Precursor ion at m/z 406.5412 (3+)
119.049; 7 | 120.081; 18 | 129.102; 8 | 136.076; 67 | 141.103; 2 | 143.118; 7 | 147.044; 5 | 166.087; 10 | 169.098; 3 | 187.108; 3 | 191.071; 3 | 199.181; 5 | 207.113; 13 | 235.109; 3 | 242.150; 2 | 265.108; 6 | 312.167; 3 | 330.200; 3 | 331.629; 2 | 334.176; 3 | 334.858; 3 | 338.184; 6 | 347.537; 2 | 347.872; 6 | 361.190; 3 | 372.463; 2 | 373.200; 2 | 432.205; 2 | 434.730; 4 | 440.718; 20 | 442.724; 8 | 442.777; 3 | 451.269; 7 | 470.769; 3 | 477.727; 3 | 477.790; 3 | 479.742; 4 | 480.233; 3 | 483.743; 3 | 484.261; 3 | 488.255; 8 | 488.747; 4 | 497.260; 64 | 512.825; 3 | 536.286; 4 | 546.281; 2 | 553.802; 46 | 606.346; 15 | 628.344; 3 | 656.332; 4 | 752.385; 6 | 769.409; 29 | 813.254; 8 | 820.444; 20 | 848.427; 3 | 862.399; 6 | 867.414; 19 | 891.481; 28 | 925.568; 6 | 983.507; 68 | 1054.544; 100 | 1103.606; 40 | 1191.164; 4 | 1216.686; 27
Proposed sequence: YAVDFQRRY
Estimated confidence: near certain
Modifications: none | Chemical formula: C56H80N16O15 | Monoisotopic mass: 1216.5989 Da | Precursor mass error: +2.3 ppm | Bond coverage: 5 of 8 | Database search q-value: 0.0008 | Protein: 1,4-alpha-glucan-branching enzyme (GBE1, Q04446) | Taxon: Homo sapiens | Observed mass: 1216.602 Da | Residues whose order the peaks leave open: F5-R7, R8-Y9
Explained peaks:
| m/z | ion |
|---|---|
| 120.081 | F immonium |
| 136.076 | Y immonium |
| 207.113 | a2 |
| 235.109 | b2 |
| 334.176 | b3 |
| 338.184 | y2 |
| 432.205 | b7-17^2+ |
| 440.718 | b7^2+ |
| 442.724 | y6^2+ |
| 483.743 | y7-17^2+ |
| 752.385 | y5-17 |
| 769.409 | y5 |
| 867.414 | y6-17 |
| 983.507 | y7 |
| 1054.544 | y8 |

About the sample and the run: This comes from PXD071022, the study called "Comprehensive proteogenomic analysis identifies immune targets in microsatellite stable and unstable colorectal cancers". Origin (species): Homo sapiens. Keep in mind that nobody digested this sample with a protease before measuring it. Instrument: Orbitrap Ascend.